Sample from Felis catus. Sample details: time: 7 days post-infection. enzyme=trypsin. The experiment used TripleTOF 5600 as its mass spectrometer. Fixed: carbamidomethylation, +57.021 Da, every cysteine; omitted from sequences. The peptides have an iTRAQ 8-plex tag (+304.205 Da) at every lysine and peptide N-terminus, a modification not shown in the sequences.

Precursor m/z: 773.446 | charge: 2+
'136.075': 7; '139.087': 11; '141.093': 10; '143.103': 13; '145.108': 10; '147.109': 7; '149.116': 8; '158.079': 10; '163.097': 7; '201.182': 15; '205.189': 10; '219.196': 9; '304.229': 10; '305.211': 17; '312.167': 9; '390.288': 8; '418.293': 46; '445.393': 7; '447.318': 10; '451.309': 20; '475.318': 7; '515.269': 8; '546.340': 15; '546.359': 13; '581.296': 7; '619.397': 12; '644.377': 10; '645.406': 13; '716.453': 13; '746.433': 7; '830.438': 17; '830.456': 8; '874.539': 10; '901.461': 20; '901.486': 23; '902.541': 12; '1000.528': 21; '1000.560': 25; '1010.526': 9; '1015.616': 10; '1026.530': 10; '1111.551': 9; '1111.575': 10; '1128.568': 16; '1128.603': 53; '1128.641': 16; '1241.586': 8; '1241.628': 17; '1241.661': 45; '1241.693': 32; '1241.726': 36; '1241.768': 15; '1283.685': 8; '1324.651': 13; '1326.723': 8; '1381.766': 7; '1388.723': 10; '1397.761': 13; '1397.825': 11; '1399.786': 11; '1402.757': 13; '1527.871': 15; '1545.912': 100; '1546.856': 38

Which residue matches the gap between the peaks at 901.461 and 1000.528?
Taking the difference yields 99.067, in agreement with valine (V), residue mass 99.068.

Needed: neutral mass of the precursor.
Take the m/z, subtract 1.00728, multiply what remains by 2, and you get 1544.877 Da.

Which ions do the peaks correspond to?
y(6)	644.377
y(8) +GE	830.438
y(9) +A	901.461
y(10) +V	1000.528
y(11) +Q	1128.603
b(1) +L	418.293
b(2) +Q	546.359
b(4) +VA	716.453
b(6) +GE	902.541
b(7) +I	1015.616
y(3)-17	312.167
y(11)-17	1111.575
intact tag	305.211

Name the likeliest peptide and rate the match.
LQVAGEITTGPR
Est. probability: 99%
Lower-ranked matches: none in contention

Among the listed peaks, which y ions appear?
y6, y8, y9, y10 and y11.

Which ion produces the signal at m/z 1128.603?
You are looking at y(11) at m/z 1128.603, which corresponds to the last 11 residues (QVAGEITTGPR), charge 1+.